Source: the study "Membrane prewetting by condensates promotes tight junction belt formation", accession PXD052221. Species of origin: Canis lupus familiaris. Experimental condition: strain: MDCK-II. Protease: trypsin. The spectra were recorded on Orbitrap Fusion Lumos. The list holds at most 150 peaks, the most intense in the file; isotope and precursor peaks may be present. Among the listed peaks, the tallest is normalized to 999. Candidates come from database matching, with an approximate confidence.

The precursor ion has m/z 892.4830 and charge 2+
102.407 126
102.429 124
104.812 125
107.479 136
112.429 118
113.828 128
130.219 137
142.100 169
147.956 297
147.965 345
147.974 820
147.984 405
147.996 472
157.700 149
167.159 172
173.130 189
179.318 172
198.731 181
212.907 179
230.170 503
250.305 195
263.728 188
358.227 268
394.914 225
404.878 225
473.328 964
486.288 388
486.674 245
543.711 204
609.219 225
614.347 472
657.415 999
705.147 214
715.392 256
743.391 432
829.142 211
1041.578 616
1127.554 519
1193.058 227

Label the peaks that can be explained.
y2 at 473.328, y4 at 657.415, y8 at 1041.578, b1 at 358.227, b2 at 486.288, b3 at 614.347, b4 at 743.391, b8 at 1127.554, a4 at 715.392, cleaved tag at 230.170

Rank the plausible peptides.
[+229.1629]-QQQEPTGEPSPK[+229.1629]
Confidence: confident

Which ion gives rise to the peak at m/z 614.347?
m/z 614.347, ion b3, the first 3 residues (QQQ), charge 1+.

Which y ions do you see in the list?
y2, y4 and y8.